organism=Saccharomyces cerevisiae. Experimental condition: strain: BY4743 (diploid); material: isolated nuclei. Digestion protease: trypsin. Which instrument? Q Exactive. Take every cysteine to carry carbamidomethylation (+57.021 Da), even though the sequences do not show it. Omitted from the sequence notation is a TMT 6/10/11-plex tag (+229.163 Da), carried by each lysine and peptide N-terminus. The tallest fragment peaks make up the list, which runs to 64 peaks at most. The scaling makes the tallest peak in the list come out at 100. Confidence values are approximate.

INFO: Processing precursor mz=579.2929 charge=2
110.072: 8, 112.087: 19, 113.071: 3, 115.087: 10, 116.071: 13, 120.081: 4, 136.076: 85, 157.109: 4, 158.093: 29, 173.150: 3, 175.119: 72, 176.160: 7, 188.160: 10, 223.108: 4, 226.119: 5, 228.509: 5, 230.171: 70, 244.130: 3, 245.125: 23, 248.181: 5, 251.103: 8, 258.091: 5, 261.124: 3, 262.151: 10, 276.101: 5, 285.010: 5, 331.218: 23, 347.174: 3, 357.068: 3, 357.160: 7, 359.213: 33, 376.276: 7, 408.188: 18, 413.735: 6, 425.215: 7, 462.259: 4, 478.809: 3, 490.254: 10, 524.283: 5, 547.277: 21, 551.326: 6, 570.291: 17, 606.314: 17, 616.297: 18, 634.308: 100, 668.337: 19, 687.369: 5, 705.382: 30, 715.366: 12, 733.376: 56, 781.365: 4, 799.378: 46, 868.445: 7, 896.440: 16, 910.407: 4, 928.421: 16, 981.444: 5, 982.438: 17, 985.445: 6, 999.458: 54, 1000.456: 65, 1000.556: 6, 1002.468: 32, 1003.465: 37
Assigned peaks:
y1: 175.119
y2: 262.151
y3: 425.215
y4: 524.283
y6: 668.337
y7: 799.378
b1: 359.213
b2: 490.254
b3: 547.277
b4: 634.308
b5: 733.376
b6: 896.440
y1-H2O: 157.109
y1-NH3: 158.093
y2-NH3: 245.125
y3-NH3: 408.188
y7-H2O: 781.365
b4-H2O: 616.297
b5-H2O: 715.366
a1: 331.218
a2: 462.259
a4: 606.314
a5: 705.382
a6: 868.445
parent-H2O++: 570.291
internal YS-CO: 223.108
internal GSV-H2O: 226.119
internal GSV: 244.130
internal YS: 251.103
internal MGS-H2O: 258.091
internal MGS: 276.101
imm(R-NH3): 112.087
imm(Y): 136.076
whole tag: 230.171
Putative peptide: EMGSVYSR
Confidence: 99%
Mods: only the fixed ones | Formula: C46[13C]4H81N12[15N]O16S | Theoretical neutral mass: 1156.5749 Da | Explained intensity: 69% | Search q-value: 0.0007 | Protein: Dihydrolipoyl dehydrogenase, mitochondrial (LPD1, P09624) | Cleavage: one end was not made by the enzyme